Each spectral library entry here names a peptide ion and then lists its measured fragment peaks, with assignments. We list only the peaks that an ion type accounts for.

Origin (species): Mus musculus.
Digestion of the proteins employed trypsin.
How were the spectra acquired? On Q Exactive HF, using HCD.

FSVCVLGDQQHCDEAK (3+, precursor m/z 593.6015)
120.081, 100 immonium F
207.113, 39 a2
147.113, 36 y1
1130.452, 29 y10
622.271, 28 y11++
129.102, 26 y1-H2O
218.150, 25 y2
203.084, 24 VC internal
235.109, 23 b2
565.730, 21 y10++
159.113, 18 SV-CO internal
130.086, 17 y1-NH3
175.090, 16 VC-CO internal
702.284, 16 y6
187.107, 15 SV internal
110.072, 14 immonium H
290.117, 13 SVC internal
217.098, 12 b2-H2O
316.166, 12 b3-H2O
302.153, 11 VCV internal
201.123, 11 y2-NH3
723.311, 11 y13++
1243.537, 10 y11
565.224, 9 y5
329.182, 9 y3-H2O
671.802, 8 y12++
389.186, 7 SVCV internal
471.192, 6 y8-NH3++
101.071, 5 immonium Q
Estimated probability: 99%

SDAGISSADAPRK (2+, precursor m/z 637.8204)
831.435, 100 y8
331.124, 42 b4
744.397, 36 y7
471.301, 33 y4
416.214, 21 y8++
586.333, 21 y5
444.207, 16 b5
1072.585, 15 y11
256.095, 14 b3-H2O
Estimated probability: 99%